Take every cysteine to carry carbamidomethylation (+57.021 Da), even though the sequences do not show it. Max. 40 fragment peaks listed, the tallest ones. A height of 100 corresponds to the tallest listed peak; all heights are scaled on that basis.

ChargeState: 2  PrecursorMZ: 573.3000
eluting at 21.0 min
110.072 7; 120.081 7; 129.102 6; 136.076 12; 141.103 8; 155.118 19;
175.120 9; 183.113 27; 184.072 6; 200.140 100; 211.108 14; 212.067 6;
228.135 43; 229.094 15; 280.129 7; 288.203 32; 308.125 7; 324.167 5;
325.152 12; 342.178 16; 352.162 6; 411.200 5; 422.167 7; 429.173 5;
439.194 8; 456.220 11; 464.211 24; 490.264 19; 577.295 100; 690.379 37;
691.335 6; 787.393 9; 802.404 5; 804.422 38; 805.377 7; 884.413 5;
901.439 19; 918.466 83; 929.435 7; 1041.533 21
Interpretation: LNLNNISSDR (99%)
PTMs: none | Chemical formula: C46H80N16O18 | Intensity explained: 58% | Bond coverage: 6 of 9 | Taxon: Homo sapiens | Observed mass: 1144.585 Da
Ion assignments:
| m/z | ion |
|---|---|
| 175.120 | y1 |
| 464.211 | y4 |
| 577.295 | y5 |
| 691.335 | y6 |
| 805.377 | y7 |
| 918.466 | y8 |
| 228.135 | b2 |
| 901.439 | y8-NH3 |
| 211.108 | b2-NH3 |
| 200.140 | a2 |
| 229.094 | internal NN |
| 342.178 | internal NLN |
| 456.220 | internal NLNN |

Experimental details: The origin of the sample is Homo sapiens. Recorded for this sample: material: sputum. Cleavage enzyme: trypsin. Run on Q Exactive HF.